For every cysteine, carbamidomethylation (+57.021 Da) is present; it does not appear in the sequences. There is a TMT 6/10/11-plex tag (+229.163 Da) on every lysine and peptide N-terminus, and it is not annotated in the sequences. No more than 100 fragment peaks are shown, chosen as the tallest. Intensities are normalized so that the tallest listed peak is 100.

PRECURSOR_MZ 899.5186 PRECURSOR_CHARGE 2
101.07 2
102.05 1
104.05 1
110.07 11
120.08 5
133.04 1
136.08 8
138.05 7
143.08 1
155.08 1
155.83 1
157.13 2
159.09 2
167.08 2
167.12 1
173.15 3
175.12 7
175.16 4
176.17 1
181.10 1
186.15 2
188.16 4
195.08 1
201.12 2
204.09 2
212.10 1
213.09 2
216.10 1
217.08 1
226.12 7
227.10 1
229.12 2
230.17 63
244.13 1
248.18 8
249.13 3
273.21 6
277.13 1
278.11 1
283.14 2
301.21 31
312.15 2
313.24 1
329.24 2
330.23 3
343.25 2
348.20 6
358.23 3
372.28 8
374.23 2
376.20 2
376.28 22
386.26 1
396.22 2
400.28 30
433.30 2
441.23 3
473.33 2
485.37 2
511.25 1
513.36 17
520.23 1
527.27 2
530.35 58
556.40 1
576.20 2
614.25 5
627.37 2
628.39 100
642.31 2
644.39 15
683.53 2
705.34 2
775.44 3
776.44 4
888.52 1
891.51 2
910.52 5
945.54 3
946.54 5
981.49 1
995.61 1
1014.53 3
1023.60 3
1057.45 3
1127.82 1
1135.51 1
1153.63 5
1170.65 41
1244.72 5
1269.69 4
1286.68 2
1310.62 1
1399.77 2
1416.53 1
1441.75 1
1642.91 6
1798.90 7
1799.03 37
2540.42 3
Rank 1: AVLDPQGLMNPGK
Confidence in the match: almost certain
Modifications: only the fixed ones | Molecular formula: C74[13C]8H138N18[15N]2O22S | Calculated monoisotopic mass: 1797.0224 Da | Error: +0.1 ppm | Cleavages seen: 11 of 12 | Neutral mass: 1797.023 Da | Order not shown by the fragments: P5-Q6
Explained peaks: 376.28 y1, 433.30 y2, 530.35 y3, 644.39 y4, 775.44 y5, 888.52 y6, 945.54 y7, 1170.65 y9, 301.21 b1, 400.28 b2, 513.36 b3, 628.39 b4, 910.52 b7, 1023.60 b8, 627.37 y4-17, 1153.63 y9-17, 273.21 a1, 372.28 a2, 485.37 a3, 995.61 a8, 155.08 internal PG, 201.12 internal LD-28, 212.10 internal NP, 213.09 internal DP, 226.12 internal PQ, 229.12 internal LD, 283.14 internal PQG, 396.22 internal PQGL, 527.27 internal PQGLM, 101.07 Imm-Q, 104.05 Imm-M, 230.17 intact tag

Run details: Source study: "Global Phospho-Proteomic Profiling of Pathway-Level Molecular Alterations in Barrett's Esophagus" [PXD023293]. The biological material was derived from Homo sapiens. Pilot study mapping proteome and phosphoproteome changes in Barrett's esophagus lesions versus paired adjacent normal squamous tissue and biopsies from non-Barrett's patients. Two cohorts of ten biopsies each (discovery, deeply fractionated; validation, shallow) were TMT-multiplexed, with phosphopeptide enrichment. Recorded for this sample: material: esophageal biopsy; multiplexed: Barrett's esophagus, paired adjacent normal and non-Barrett's control biopsies. Peptides were generated by digestion with trypsin. MS/MS acquired on Q Exactive HF-X. Where isotope peaks gave a fragment's charge, it was converted to its singly charged m/z.